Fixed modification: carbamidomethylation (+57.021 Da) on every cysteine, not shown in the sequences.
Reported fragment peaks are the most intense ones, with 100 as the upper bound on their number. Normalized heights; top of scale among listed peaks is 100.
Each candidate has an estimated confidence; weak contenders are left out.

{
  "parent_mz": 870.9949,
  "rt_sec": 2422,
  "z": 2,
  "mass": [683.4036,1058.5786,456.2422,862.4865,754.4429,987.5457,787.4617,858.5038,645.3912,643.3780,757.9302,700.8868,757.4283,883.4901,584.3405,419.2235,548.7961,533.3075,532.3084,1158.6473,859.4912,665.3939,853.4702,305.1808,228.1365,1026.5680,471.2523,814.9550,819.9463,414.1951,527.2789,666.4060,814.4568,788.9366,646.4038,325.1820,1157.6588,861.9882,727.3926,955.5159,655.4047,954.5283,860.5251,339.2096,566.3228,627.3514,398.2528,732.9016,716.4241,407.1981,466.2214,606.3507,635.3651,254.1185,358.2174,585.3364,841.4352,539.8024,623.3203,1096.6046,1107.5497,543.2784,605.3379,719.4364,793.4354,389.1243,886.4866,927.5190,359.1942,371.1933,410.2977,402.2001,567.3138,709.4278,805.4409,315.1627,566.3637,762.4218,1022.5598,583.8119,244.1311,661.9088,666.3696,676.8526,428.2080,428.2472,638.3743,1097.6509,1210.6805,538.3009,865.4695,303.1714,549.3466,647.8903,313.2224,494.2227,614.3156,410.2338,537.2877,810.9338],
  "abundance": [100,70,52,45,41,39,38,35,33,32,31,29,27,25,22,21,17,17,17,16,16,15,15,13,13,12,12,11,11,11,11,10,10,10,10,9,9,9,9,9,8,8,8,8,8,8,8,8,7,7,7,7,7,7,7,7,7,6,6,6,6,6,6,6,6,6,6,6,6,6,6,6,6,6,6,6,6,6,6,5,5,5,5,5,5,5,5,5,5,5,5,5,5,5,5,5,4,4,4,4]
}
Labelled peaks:
- 305.18: y3
- 419.22: y4
- 532.31: y5
- 645.39: y6
- 716.42: y7
- 787.46: y8
- 858.50: y9
- 987.55: y10
- 1058.58: y11
- 1157.66: y12
- 643.38: y13++
- 700.89: y14++
- 757.43: y15++
- 814.46: y16++
- 228.14: b2
- 456.24: b4
- 584.34: b5
- 683.40: b6
- 754.44: b7
- 883.49: b8
- 954.53: b9
- 1096.60: b11
- 548.80: b11++
- 605.34: b12++
- 762.42: b15++
- 402.20: y4-NH3
- 805.44: y16-H2O++
- 566.32: b5-H2O
- 567.31: b5-NH3
- 665.39: b6-H2O
- 666.37: b6-NH3
- 865.47: b8-H2O
- 539.80: b11-H2O++
- 788.94: b16-H2O++
- 313.22: a3
- 428.25: a4
- 861.99: p-H2O++
- 862.49: p-NH3++
- 315.16: INS internal
- 371.19: VAEA internal
- 471.25: NLDK internal
- 757.93: y15++ M+1
- 814.96: y16++ M+1
Proposed peptides:
- LNLDKVAEAAALINSAK, probability 99%
Chemical formula: C76H133N21O25
Calculated monoisotopic mass: 1739.9781 Da
Mass error: -1.7 ppm
Share of listed intensity explained: 68%
Measured neutral mass: 1739.975 Da

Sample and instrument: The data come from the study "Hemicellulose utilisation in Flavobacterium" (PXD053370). Sample from Flavobacterium sp. F52. Conditions of this sample: strain: DSM2064 (UW101); material: whole cells; medium: minimal A medium with glucose. Digestion: trypsin. MS used: Orbitrap Fusion.